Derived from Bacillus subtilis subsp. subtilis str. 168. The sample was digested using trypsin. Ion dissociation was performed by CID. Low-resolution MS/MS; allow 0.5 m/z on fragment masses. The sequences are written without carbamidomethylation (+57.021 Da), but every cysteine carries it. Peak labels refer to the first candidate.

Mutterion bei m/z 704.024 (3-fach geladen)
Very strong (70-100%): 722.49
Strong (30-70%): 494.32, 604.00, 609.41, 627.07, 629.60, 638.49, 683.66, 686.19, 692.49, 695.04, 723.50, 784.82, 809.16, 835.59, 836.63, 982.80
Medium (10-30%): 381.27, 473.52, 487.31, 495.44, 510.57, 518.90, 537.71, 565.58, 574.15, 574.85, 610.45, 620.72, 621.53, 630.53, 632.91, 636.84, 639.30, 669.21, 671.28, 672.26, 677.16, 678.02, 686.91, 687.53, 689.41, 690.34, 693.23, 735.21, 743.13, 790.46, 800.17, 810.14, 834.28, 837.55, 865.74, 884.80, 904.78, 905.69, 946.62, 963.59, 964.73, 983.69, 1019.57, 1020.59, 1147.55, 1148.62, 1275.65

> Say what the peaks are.
381.27 [y3 +PHK], 494.32 [y4 +L], 609.41 [y5 +D], 722.49 [y6 +L], 835.59 [y7 +I], 963.59 [y8 +Q], 604.00 [y10 2+ +DQ], 689.41 [b6], 790.46 [b7 +T], 1019.57 [b9 +ND], 510.57 [b9 2+], 1147.55 [b10 +Q], 1275.65 [b11 +Q], 638.49 [b11 2+], 695.04 [b12 2+ +I], 809.16 [b14 2+ +LD], 865.74 [b15 2+ +L], 982.80 [b17 2+ +PH], 946.62 [y8-NH3], 800.17 [b14-H2O 2+], 495.44 [y4 iso1], 610.45 [y5 iso1], 723.50 [y6 iso1], 964.73 [y8 iso1], 1020.59 [b9 iso1], 1148.62 [b10 iso1]

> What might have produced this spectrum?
{"TTVHSYTNDQQILDLPHK": 0.99}

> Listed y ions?
y3, y4, y5, y6, y7, y8 and y10.

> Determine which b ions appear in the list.
b6, b7, b9, b10, b11, b12, b14, b15 and b17.